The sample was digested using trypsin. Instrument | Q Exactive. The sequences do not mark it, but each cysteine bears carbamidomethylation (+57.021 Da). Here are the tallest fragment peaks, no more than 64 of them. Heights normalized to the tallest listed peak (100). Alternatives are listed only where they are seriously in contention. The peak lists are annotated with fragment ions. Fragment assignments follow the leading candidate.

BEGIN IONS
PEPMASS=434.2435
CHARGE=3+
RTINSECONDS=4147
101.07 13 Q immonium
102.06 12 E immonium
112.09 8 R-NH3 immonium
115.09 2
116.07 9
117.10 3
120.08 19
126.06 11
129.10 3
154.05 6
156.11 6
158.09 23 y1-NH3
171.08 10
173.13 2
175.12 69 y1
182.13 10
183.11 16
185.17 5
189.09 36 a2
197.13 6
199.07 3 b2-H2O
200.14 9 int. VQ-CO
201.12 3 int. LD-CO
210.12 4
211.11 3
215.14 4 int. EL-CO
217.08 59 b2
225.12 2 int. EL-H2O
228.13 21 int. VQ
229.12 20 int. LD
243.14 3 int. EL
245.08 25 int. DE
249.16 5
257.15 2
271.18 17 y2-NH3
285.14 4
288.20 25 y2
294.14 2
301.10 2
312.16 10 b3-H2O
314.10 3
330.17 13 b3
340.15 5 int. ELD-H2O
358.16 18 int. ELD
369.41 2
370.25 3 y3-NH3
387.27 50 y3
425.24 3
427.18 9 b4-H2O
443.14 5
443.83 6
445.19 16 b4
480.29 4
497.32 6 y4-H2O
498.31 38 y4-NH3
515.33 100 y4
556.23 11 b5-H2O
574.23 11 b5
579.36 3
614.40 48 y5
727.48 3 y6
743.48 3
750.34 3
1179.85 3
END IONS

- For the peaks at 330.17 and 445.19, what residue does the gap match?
  The gap comes to 115.02. The residue that fits is aspartate (D), residue mass 115.03.

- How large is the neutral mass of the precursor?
  1299.709 Da, from (m/z − 1.00728) × 3.

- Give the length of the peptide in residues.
  It has 11 residues.

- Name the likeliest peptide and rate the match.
  SELDEIVQVLR
Certainty: very strong, 99%